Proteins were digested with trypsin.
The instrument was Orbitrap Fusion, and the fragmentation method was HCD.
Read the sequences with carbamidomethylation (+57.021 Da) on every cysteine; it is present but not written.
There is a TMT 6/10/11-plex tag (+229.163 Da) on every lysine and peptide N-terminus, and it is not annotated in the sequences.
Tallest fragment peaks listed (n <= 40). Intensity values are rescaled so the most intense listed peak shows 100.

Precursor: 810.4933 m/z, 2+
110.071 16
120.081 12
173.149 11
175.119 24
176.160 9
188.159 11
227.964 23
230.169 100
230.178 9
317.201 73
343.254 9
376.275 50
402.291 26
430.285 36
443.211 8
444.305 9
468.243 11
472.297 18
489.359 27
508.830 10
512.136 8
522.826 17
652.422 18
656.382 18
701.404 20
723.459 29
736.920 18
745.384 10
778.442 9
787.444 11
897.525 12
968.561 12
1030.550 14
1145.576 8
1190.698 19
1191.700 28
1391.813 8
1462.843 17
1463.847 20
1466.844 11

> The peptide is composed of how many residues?
Length: 10 residues.

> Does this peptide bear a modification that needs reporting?
No.

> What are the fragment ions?
| m/z | ion |
|---|---|
| 230.169 | whole tag |
| 317.201 | b1 |
| 376.275 | y1 |
| 430.285 | b2 |
| 723.459 | y4 |
| 1191.700 | y8 iso1 |
| 489.359 | y2 |
| 402.291 | a2 |
| 1190.698 | y8 |
| 652.422 | y3 |
| 656.382 | b4 |
| 968.561 | b7 |
| 897.525 | b6 |
| 468.243 | int. PELQ |

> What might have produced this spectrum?
SLPELQAYLK (0.99)

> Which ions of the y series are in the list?
y1, y2, y3, y4 and y8.